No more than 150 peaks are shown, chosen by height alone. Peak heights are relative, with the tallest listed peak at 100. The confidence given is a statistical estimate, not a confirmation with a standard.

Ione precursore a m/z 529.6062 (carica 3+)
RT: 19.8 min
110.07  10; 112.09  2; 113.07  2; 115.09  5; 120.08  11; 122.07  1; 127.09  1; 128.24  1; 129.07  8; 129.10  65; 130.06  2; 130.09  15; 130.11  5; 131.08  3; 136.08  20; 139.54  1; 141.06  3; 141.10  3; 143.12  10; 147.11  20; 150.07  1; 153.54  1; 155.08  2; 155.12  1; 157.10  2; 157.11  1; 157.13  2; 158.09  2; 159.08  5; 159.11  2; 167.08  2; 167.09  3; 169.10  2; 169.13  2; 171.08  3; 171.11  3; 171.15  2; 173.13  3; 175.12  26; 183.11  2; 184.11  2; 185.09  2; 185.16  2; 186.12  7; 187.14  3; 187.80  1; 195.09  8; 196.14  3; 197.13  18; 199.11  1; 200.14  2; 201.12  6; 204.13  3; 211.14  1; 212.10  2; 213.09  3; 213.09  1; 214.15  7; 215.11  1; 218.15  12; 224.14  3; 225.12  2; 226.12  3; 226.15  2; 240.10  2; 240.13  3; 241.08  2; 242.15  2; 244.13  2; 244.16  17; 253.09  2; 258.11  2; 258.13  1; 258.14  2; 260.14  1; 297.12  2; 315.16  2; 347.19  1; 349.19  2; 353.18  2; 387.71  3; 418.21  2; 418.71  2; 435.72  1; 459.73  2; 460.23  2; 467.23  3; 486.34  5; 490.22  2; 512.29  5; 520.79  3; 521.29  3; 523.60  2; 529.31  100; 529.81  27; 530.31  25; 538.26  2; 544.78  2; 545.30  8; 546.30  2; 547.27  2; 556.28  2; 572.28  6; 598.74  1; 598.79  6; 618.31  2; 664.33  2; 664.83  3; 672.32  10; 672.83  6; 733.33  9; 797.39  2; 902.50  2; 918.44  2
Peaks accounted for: 147.11 -> y1 +K, 218.15 -> y2 +A, 347.19 -> y3 +E, 547.27 -> y5 +AE, 618.31 -> y6 +A, 733.33 -> y7 +D, 918.44 -> y9 +GK, 459.73 -> y9 2+, 544.78 -> y11 2+ +GL, 242.15 -> b2 +QI, 129.10 -> y1-H2O, 130.09 -> y1-NH3, 200.14 -> y2-H2O, 201.12 -> y2-NH3, 664.33 -> y13-H2O 2+, 664.83 -> y13-NH3 2+, 224.14 -> b2-H2O, 225.12 -> b2-NH3, 353.18 -> b3-NH3, 538.26 -> b5-H2O, 214.15 -> a2, 523.60 -> precursor-H2O 3+, 258.11 -> internal-DAA, 315.16 -> internal-KDA, 130.11 -> y1-H2O iso1, 460.23 -> y9 2+ iso1
ID: QIQEGLGKDAAEEAK
Estimated confidence: very strong
Close rivals: none close
Mods: none
Formula: C66H111N19O26
Explained intensity: 27%
Protein match: Large ribosomal subunit protein bL12c (rpl12, A0T0C0)
Protein's organism: Phaeodactylum tricornutum
Neutral mass: 1585.797 Da
Residues whose order the peaks leave open: Q1-I2, Q3-E4, G5-L6, G7-K8, A11-E12

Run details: Taxonomy: Phaeodactylum tricornutum. Sample details: material: cells. Protein cleavage by trypsin. Instrument: Q Exactive Plus.